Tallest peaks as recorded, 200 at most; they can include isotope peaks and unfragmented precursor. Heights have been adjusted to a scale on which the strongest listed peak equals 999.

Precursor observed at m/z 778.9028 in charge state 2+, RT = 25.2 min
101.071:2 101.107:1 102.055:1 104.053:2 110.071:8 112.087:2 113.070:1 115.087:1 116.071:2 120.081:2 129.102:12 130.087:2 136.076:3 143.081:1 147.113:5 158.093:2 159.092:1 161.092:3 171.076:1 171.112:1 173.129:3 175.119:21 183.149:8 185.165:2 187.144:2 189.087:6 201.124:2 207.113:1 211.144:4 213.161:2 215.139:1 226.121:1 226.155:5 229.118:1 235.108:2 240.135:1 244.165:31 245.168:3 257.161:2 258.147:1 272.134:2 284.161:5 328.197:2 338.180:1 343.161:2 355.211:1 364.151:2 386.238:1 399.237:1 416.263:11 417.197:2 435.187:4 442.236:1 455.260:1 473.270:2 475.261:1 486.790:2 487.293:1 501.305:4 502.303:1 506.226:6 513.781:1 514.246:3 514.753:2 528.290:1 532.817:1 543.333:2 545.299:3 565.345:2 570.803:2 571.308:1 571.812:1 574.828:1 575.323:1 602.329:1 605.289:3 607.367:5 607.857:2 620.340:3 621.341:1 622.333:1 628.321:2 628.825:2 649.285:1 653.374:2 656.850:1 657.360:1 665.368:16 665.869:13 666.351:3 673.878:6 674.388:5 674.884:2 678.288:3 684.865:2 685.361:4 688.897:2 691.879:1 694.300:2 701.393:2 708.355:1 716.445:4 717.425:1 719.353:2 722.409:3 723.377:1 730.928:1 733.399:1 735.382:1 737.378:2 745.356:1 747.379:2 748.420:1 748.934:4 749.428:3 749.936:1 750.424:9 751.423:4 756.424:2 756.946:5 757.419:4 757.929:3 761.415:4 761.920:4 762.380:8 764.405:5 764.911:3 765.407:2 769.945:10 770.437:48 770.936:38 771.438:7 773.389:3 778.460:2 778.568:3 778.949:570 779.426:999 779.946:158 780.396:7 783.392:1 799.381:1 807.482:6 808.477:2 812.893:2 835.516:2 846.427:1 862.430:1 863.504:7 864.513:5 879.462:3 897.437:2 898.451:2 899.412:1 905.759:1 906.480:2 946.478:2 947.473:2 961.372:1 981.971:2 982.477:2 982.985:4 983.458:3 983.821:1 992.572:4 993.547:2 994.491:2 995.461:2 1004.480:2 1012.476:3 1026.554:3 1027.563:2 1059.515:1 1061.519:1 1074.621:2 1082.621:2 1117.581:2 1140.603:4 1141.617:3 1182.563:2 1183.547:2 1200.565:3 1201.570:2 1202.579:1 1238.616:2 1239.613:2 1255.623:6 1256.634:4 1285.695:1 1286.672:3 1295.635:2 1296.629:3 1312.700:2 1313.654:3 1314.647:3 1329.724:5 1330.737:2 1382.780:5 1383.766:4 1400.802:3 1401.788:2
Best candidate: STIDNYFSKGSIPK (confidence 99%)
Calculated mass: 1555.7882 Da | Error: +1.8 ppm | Explained intensity: 7% | Bonds covered: 10 of 13 | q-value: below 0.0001 | Organism: Akkermansia muciniphila | Neutral mass: 1555.791 Da | Residues whose order the peaks leave open: F7-K9, G10-S11
Peaks accounted for: 147.11 is y1, 244.17 is y2, 501.31 is y5, 863.50 is y8, 1026.55 is y9, 513.78 is y9++, 1140.60 is y10, 570.80 is y10++, 1255.62 is y11, 628.32 is y11++, 684.87 is y12++, 735.38 is y13++, 189.09 is b2, 417.20 is b4, 694.30 is b6, 1200.57 is b11, 1313.65 is b12, 129.10 is y1-H2O, 130.09 is y1-NH3, 226.16 is y2-H2O, 1238.62 is y11-NH3, 171.08 is b2-H2O, 284.16 is b3-H2O, 1182.56 is b11-H2O, 1183.55 is b11-NH3, 1295.64 is b12-H2O, 1296.63 is b12-NH3, 161.09 is a2, 343.16 is int(IDN), 386.24 is int(KGSI), 506.23 is int(IDNY), 101.11 is Imm-K, 120.08 is Imm-F, 136.08 is Imm-Y, 245.17 is y2 isotope, 571.31 is y10++ isotope, 571.81 is y10++ 2nd isotope, 628.83 is y11++ isotope, 864.51 is y8 isotope, 1027.56 is y9 isotope, 1201.57 is b11 isotope, 1202.58 is b11 2nd isotope, 1239.61 is y11-NH3 isotope, 1256.63 is y11 isotope, 1314.65 is b12 isotope

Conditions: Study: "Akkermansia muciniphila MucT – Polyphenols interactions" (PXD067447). The sample was taken from Akkermansia muciniphila ATCC BAA-835. Recorded for this sample: strain: MucT (ATCC BAA-835); material: cells; medium: basal medium; treatment: vehicle control; time: 21 h. enzyme=trypsin. Data were collected with HCD fragmentation on Orbitrap Exploris 480.